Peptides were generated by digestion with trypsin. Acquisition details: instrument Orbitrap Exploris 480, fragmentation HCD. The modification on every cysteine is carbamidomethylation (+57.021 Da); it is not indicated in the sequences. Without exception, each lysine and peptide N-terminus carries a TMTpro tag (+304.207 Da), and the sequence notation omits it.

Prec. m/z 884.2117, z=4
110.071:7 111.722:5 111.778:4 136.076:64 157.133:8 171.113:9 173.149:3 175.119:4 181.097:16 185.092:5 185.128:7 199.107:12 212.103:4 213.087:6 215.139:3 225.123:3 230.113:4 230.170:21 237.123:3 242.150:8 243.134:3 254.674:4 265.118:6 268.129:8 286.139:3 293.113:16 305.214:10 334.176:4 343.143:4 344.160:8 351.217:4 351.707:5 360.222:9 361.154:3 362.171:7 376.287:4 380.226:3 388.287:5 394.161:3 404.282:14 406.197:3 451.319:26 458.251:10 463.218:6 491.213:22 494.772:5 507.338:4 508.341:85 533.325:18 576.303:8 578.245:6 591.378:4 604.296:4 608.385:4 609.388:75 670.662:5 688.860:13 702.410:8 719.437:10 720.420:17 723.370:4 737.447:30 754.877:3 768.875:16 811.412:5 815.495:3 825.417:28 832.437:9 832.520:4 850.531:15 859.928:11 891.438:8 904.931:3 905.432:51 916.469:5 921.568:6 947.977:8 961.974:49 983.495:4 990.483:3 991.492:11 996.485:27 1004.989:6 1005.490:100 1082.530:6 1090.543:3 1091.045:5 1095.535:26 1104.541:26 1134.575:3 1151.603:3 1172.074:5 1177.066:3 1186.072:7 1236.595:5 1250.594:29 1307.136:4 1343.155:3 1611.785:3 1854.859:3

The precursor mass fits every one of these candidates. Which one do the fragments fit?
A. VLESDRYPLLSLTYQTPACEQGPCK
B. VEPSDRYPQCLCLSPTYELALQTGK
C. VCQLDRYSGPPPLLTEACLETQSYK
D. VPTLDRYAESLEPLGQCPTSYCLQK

Answer: B (VEPSDRYPQCLCLSPTYELALQTGK).

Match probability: 99%
Peak identities:
136.076,Imm-Y
157.133,int. LA-CO
171.113,int. PT-CO
181.097,int. PT-H2O
185.092,int. PS
185.128,int. LA
199.107,int. PT
212.103,int. QT-H2O
215.139,int. EL-CO
225.123,int. EL-H2O
230.113,int. QT
237.123,int. TY-CO
242.150,int. LQ
243.134,int. EL
254.674,y2^2
265.118,int. TY
268.129,int. SPT-H2O
286.139,int. SPT
293.113,int. YE
305.214,cleaved tag
343.143,int. CLS-H2O
344.160,int. PTY-H2O
360.222,y4-H2O^2
361.154,int. CLS
362.171,int. PTY
376.287,a1
394.161,int. TYE
404.282,b1
406.197,int. YEL
451.319,y1
491.213,int. PTYE
494.772,b6^2
508.341,y2
533.325,b2
576.303,b7^2
591.378,y3-H2O
604.296,int. PTYEL
609.388,y3
688.860,b9^2
719.437,y4-H2O
720.420,y4-NH3
737.447,y4
768.875,b10^2
825.417,b11^2
832.437,b5
832.520,y5-H2O
850.531,y5
905.432,b12^2
921.568,y6
961.974,b13^2
996.485,b14-H2O^2
1005.490,b14^2
1095.535,b16-H2O^2
1104.541,b16^2
1134.575,b7-NH3
1151.603,b7
1177.066,b17-H2O^2
1186.072,b17^2
1250.594,b18^2
1307.136,b19^2